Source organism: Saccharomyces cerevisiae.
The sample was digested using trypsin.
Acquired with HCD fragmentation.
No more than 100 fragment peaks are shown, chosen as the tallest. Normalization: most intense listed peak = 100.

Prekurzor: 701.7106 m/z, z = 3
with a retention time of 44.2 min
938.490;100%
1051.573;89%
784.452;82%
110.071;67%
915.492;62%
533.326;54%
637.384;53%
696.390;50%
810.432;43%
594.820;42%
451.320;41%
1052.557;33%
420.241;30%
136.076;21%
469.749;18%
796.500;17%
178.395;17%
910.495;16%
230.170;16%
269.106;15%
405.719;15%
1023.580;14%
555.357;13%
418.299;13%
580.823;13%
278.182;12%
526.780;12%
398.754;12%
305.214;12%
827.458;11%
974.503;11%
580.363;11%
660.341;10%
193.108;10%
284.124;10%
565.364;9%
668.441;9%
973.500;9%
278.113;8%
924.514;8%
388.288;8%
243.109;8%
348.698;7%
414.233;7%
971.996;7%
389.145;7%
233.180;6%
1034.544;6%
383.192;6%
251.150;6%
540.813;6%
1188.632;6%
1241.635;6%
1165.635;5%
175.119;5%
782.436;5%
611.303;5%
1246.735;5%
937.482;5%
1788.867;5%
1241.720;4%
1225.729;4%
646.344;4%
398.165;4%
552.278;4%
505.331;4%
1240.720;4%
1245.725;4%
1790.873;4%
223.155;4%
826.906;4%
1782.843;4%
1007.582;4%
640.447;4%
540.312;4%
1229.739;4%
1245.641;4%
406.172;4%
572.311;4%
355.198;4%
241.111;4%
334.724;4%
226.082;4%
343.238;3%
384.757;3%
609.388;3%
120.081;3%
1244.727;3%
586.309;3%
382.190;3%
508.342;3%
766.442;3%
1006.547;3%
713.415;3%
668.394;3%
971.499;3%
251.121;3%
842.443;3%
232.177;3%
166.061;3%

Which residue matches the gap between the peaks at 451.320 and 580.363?
The residue mass of glutamate (E) is 129.043, which matches the gap of 129.043.

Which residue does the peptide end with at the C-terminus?
Lysine, K.

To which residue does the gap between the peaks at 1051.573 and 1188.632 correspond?
Spacing 137.059 -> histidine (H), residue mass 137.059.

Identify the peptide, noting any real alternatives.
1. [TMTpro]-DIYNQLHMFGEK[TMTpro] | very high

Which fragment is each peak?
110.071 (immonium H), 120.081 (immonium F), 136.076 (immonium Y), 223.155 (int LH-CO), 241.111 (int HM-CO), 243.109 (int NQ), 251.150 (int LH), 269.106 (int HM), 278.113 (int YN), 305.214 (tag ion), 382.190 (int LHM), 406.172 (int YNQ), 420.241 (b1), 451.320 (y1), 505.331 (a2), 526.780 (y6^2+), 533.326 (b2), 580.363 (y2), 586.309 (b7-NH3^2+), 594.820 (b7^2+), 637.384 (y3), 660.341 (b8^2+), 668.394 (a3), 696.390 (b3), 766.442 (y4-H2O), 782.436 (a4), 784.452 (y4), 810.432 (b4), 826.906 (b11^2+), 842.443 (y11^2+), 910.495 (a5), 915.492 (y5), 938.490 (b5), 1034.544 (b6-NH3), 1051.573 (b6), 1052.557 (y6), 1165.635 (y7), 1188.632 (b7)
Probable co-eluting peptide: [TMTpro]-LHLQPGEVLDMNK[TMTpro] (3+, m/z 701.40): 555.357 (b2), 565.364 (y2), 668.441 (b3), 796.500 (b4), 924.514 (y5), 1023.580 (y6)